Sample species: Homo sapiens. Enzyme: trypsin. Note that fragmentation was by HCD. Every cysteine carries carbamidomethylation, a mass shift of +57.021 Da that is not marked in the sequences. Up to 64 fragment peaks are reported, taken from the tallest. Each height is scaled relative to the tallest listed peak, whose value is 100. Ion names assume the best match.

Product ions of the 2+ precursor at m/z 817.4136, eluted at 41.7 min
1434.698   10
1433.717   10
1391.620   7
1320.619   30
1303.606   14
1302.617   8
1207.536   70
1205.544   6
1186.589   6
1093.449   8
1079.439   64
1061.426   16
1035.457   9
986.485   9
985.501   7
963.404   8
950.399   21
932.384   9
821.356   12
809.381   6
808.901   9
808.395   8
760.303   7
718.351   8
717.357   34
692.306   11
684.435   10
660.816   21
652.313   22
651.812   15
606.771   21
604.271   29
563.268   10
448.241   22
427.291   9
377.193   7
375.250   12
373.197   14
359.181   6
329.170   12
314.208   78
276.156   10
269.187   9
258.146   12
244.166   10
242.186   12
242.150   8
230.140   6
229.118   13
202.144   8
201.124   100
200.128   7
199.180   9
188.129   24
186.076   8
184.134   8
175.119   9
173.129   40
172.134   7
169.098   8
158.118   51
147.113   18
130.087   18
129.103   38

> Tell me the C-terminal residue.
Lysine (K).

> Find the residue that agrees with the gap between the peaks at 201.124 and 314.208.
The spacing of 113.084 matches leucine or isoleucine (L/I), whose residue mass is 113.084.

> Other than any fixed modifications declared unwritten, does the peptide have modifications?
Negative.

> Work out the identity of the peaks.
147.113: y1, 276.156: y2, 448.241: y4, 563.268: y5, 692.306: y6, 821.356: y7, 950.399: y8, 1079.439: y9, 1207.536: y10, 604.271: y10 2+, 1320.619: y11, 660.816: y11 2+, 1433.717: y12, 717.357: y12 2+, 201.124: b2, 314.208: b3, 427.291: b4, 684.435: b6, 1186.589: b10, 129.103: y1-H2O, 130.087: y1-NH3, 258.146: y2-H2O, 932.384: y8-H2O, 1061.426: y9-H2O, 1302.617: y11-H2O, 651.812: y11-H2O 2+, 173.129: a2, 808.901: prec-NH3 2+, 242.186: int. IK, 652.313: y11-H2O 2+ M+1

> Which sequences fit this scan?
TVIIKEEEEDTAEK
Assignment confidence: almost certain, 99%

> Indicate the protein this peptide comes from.
Mediator of DNA damage checkpoint protein 1 (MDC1, Q14676), residues 1836 to 1849.

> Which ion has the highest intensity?
The annotation at m/z 201.124 is b2, which stands for the first 2 residues (TV), charge 1+.